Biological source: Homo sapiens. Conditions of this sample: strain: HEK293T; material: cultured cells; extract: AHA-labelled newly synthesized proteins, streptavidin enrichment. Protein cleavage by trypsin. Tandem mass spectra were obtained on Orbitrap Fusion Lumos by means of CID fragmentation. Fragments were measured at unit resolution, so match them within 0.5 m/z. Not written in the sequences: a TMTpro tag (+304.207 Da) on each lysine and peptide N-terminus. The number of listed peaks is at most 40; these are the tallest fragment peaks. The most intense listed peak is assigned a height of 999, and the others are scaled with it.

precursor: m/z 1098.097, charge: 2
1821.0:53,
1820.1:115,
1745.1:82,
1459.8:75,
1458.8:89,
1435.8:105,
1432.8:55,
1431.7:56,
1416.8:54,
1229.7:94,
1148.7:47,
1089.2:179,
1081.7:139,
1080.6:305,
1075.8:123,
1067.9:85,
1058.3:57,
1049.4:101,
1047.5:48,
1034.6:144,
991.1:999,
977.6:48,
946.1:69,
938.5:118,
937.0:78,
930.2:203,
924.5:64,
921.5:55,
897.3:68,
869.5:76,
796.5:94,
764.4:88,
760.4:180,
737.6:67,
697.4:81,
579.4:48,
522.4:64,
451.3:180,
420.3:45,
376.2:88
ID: APTADTQTQNVNQAK
Estimated confidence: 90%
Mods: only the fixed ones | Molecular formula: C80[13C]14H157N23[15N]4O32 | Calculated mass: 2194.1839 Da | Intensity explained: 22% | Bond coverage: 6 of 14 | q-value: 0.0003 | Protein match: Melanoma-associated antigen D1 (MAGED1, Q9Y5V3) | Location: 190-204 | Organism: Homo sapiens | Neutral mass: 2194.179 Da
Fragment assignments: 376.2 = b1, 451.3 = y1, 522.4 = y2, 760.4 = b5, 764.4 = y4, 977.6 = y6, 1089.2 = prec-H2O^2+, 1431.7 = b11, 1432.8 = b11 isotope, 1435.8 = y10